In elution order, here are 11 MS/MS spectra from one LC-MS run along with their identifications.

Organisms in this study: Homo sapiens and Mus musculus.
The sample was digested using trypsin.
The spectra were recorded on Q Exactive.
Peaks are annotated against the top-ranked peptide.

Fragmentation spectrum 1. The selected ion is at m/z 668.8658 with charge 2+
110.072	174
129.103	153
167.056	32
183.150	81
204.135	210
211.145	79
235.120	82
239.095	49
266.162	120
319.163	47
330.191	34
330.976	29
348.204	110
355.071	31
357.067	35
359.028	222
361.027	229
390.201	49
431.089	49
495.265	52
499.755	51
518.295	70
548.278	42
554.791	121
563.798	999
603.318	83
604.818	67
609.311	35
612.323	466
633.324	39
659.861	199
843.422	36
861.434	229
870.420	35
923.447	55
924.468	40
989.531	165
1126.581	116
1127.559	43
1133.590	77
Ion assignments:
  204.135 y2 +GK
  319.163 y3 +D
  390.201 y4 +A
  518.295 y5 +K
  633.324 y6 +D
  861.434 y8 +EV
  989.531 y9 +K
  495.265 y9++
  1126.581 y10 +H
  563.798 y10++
  612.323 y11++ +P
  211.145 b2 +IP
  348.204 b3 +H
  1133.590 b10
  129.103 y1-H2O
  843.422 y8-H2O
  554.791 y10-H2O++
  603.318 y11-H2O++
  330.191 b3-H2O
  183.150 a2
  659.861 parent-H2O++
  235.120 internal PH
  266.162 internal HK
  110.072 immonium H
Top candidate: IPHKEVDKADGK, probability 99%

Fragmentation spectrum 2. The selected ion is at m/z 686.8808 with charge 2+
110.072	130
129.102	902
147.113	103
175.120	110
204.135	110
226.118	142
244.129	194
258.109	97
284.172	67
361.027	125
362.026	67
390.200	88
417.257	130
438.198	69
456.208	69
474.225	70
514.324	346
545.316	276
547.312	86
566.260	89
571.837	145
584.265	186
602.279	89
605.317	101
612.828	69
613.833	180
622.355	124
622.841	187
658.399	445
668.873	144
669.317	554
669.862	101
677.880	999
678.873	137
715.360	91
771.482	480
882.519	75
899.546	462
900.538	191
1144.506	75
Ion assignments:
  147.113 y1 +K
  417.257 y3 +NR
  545.316 y4 +Q
  658.399 y5 +L
  771.482 y6 +I
  899.546 y7 +Q
  514.324 y8++ +K
  571.837 y9++ +D
  622.355 y10++ +T
  474.225 b4
  602.279 b5 +Q
  715.360 b6 +I
  613.833 b10++
  129.102 y1-H2O
  882.519 y7-NH3
  456.208 b4-H2O
  584.265 b5-H2O
  605.317 b10-NH3++
  677.880 parent-H2O++
  244.129 internal DK
Top candidate: ETDKQILQNRK, probability 99%

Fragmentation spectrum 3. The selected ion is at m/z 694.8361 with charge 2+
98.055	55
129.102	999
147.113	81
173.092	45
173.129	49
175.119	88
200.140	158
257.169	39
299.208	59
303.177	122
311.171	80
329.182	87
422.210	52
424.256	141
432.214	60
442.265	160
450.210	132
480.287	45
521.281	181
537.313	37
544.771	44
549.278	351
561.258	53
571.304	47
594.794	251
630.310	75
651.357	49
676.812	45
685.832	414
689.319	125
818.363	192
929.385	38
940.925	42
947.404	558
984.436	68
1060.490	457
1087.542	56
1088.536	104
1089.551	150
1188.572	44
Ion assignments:
  175.119 y1 +R
  303.177 y2 +Q
  432.214 y3 +E
  561.258 y4 +E
  689.319 y5 +Q
  818.363 y6 +E
  947.404 y7 +E
  1060.490 y8 +I
  1188.572 y9 +K
  594.794 y9++
  630.310 y10++ +A
  329.182 b3 +EAK
  442.265 b4 +I
  571.304 b5 +E
  929.385 y7-H2O
  311.171 b3-H2O
  424.256 b4-H2O
  173.092 a2
  685.832 parent-H2O++
  200.140 internal AK
Top candidate: EAKIEEQEEQR, probability 99%

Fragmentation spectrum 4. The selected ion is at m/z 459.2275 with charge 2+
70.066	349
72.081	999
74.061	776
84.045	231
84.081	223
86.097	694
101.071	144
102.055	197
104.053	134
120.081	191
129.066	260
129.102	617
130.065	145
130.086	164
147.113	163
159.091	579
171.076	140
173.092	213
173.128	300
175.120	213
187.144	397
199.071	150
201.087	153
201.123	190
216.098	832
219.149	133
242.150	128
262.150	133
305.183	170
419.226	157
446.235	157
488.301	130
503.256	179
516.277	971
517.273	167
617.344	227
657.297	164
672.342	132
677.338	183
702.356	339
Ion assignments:
  147.113 y1 +K
  305.183 y3 +TG
  419.226 y4 +N
  516.277 y5 +P
  702.356 y6 +W
  216.098 b2 +TN
  129.102 y1-H2O
  130.086 y1-NH3
  199.071 b2-NH3
  74.061 a1
  70.066 immonium P
  84.081 immonium K-NH3
  159.091 immonium W
Top candidate: TNWPNTGK, probability 99%

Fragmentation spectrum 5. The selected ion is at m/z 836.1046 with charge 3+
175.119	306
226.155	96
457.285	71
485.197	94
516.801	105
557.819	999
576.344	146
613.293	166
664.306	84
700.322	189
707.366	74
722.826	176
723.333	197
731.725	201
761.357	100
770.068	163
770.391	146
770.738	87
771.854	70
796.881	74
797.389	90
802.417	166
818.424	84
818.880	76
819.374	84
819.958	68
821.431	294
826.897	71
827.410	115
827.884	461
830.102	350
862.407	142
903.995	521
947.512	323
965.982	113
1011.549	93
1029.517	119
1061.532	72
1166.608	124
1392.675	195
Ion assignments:
  175.119 y1 +R
  576.344 y5
  557.819 y10++
  707.366 y13++ +PSD
  819.958 y15++ +PK
  903.995 y17++ +PA
  947.512 y18++ +S
  1011.549 y19++ +K
  731.725 y21+++ +GN
  770.068 y22+++ +D
  802.417 y23+++ +P
  485.197 b5
  613.293 b6 +K
  700.322 b7 +S
  797.389 b8 +P
  1392.675 b14
  965.982 b19++
  1166.608 b23++
  830.102 parent-H2O+++
  226.155 internal PK
Top candidate: TPDGNKSPAPKPSDLRPGDVSSKR, probability 90%

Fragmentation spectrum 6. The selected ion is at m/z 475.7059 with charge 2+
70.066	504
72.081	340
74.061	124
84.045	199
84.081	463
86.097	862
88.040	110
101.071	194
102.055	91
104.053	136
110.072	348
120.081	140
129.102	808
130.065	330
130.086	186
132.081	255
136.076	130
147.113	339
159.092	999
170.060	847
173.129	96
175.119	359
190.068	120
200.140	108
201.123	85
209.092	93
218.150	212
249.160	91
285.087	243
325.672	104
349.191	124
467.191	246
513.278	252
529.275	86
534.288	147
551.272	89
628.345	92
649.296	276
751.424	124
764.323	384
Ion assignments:
  147.113 y1 +K
  218.150 y2 +A
  349.191 y3 +M
  649.296 y6 +GNE
  764.323 y7 +D
  129.102 y1-H2O
  130.086 y1-NH3
  200.140 y2-H2O
  201.123 y2-NH3
  467.191 parent-NH3++
  84.045 immonium E-H2O
  84.081 immonium K-NH3
  88.040 immonium D
  102.055 immonium E
  104.053 immonium M
  159.092 immonium W
Top candidate: WDGNEMAK, probability 99%

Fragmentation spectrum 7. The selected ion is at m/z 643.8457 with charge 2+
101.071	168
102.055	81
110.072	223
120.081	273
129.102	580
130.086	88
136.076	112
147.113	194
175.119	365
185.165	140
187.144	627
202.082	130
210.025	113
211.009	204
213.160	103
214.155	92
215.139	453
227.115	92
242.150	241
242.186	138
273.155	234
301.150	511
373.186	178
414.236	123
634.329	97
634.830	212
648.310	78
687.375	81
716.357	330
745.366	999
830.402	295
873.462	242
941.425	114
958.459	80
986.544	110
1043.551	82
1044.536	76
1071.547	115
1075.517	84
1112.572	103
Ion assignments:
  175.119 y1 +R
  648.310 y6
  745.366 y7 +P
  373.186 y7++
  873.462 y8 +K
  986.544 y9 +I
  202.082 b3 +SGG
  301.150 b4 +V
  414.236 b5 +I
  1112.572 b12
  273.155 a4
Top candidate: SGGVIKPPAMSSR, probability 85%

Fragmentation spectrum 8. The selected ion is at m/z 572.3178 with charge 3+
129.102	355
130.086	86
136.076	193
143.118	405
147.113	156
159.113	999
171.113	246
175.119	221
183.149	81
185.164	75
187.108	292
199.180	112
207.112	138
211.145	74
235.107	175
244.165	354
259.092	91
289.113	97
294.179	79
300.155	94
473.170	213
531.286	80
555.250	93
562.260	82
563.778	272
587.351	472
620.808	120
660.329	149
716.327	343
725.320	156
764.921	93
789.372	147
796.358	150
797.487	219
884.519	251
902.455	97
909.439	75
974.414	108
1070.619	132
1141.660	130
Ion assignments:
  147.113 y1 +K
  587.351 y6
  294.179 y6++
  797.487 y8 +PI
  884.519 y9 +S
  1070.619 y11 +SV
  1141.660 y12 +A
  764.921 y16++
  187.108 b2 +SV
  129.102 y1-H2O
  130.086 y1-NH3
  159.113 a2
  289.113 internal SSN
Top candidate: SVSSNVASVSPIPAGSKK, probability 90%

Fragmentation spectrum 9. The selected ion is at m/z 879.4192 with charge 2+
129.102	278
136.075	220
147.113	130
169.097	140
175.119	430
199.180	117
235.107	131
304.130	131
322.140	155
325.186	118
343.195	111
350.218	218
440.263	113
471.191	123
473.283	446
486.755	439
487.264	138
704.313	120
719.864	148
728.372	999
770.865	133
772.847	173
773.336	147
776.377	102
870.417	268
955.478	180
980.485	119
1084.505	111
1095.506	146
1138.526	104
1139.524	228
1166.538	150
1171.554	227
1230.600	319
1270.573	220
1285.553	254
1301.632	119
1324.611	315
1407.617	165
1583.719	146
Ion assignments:
  175.119 y1 +R
  473.283 y4 +QVA
  486.755 y8++
  728.372 y13++
  471.191 b4
  1285.553 b11
  1583.719 b14 +QVA
  955.478 y8-NH3
  1171.554 y10-NH3
  719.864 y13-NH3++
  870.417 parent-H2O++
  169.097 internal PA
Top candidate: [+42.0106]-MEPAVSEPMRDQVAR, probability 90%

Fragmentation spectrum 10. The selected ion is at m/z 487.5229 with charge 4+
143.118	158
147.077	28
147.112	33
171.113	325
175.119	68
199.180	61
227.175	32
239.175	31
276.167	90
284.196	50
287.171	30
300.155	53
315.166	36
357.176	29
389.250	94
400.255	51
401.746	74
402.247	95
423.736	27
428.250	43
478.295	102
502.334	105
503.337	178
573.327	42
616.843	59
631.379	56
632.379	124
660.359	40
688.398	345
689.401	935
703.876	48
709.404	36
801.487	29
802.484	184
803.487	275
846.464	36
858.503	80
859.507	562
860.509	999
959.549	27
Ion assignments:
  147.112 y1 +K
  709.404 y6
  846.464 y7 +H
  423.736 y7++
  959.549 y8 +L
  573.327 y10++ +SV
  616.843 y11++ +S
  660.359 y12++ +S
  703.876 y13++ +S
  227.175 b2 +IL
  284.196 b3 +G
  428.250 b5 +SG
  503.337 y4-H2O
  199.180 a2
  400.255 a5
Top candidate: ILGSGISSSSVLHGMVFKK, probability 90%
Probable co-eluting peptide: IGIGELITR, 2+, precursor 486.30. Ions: b2 171.113, y1 175.119, y2 276.167, y3 389.250, y4 502.334, y5 631.379, y6 688.398, y7 801.487, y8 858.503

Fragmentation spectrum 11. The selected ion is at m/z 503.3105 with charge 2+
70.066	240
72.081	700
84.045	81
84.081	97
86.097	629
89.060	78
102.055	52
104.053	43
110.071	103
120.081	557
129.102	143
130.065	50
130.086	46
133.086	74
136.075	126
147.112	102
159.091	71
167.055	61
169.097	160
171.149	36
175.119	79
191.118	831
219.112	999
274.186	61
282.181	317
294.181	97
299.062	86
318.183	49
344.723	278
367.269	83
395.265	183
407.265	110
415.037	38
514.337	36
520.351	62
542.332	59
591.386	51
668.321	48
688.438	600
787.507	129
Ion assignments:
  147.112 y1 +K
  294.181 y2 +F
  407.265 y3 +L
  520.351 y4 +I
  591.386 y5 +A
  688.438 y6 +P
  344.723 y6++
  787.507 y7 +V
  219.112 b2 +AF
  318.183 b3 +V
  129.102 y1-H2O
  130.086 y1-NH3
  191.118 a2
  169.097 internal PA
  282.181 internal PAI
  395.265 internal PAIL
  542.332 internal PAILF
  70.066 immonium P
  72.081 immonium V
  84.081 immonium K-NH3
  86.097 immonium L/I
  120.081 immonium F
Top candidate: AFVPAILFK, probability 99%